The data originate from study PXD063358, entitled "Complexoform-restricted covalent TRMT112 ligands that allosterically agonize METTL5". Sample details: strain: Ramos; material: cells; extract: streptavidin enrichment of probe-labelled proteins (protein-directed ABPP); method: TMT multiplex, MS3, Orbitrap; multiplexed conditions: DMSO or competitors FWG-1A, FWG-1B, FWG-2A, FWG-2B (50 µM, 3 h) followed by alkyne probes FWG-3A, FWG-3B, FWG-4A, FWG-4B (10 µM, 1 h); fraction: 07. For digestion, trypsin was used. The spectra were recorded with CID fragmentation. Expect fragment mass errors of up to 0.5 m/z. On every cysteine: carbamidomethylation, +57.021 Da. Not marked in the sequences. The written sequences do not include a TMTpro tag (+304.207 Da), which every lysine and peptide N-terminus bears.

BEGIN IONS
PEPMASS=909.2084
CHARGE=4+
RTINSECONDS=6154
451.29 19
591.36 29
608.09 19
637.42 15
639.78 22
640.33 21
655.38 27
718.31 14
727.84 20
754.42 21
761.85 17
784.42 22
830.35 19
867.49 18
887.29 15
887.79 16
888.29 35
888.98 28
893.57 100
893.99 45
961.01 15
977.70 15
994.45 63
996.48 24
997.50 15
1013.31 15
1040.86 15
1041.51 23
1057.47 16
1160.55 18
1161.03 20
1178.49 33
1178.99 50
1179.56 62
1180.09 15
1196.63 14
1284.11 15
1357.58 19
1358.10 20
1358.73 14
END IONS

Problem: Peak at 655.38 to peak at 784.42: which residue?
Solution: The peaks are 129.04 apart, matching glutamate (E) with residue mass 129.04.

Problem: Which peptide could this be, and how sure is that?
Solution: TYQGLESLEEVCVYHSGVPIFHEGM[Oxidation]K (firm, 99%)

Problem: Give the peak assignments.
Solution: 451.29 y1; 591.36 y7++; 608.09 y13+++; 637.42 y3-H2O; 639.78 y8++; 655.38 y3; 754.42 b4; 784.42 y4; 867.49 b5; 961.01 y14++ or y22+++; 996.48 b6; 997.50 b6 iso1; 1041.51 y15++; 1057.47 b15++; 1178.99 b18++; 1179.56 b8-NH3; 1196.63 b8; 1284.11 b20++; 1357.58 b21++

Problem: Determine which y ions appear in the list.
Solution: y1, y3, y4, y7, y8, y13 and y15.

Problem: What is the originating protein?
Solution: Cysteine and histidine-rich domain-containing protein 1 (CHORDC1, Q9UHD1), residues 165 to 190.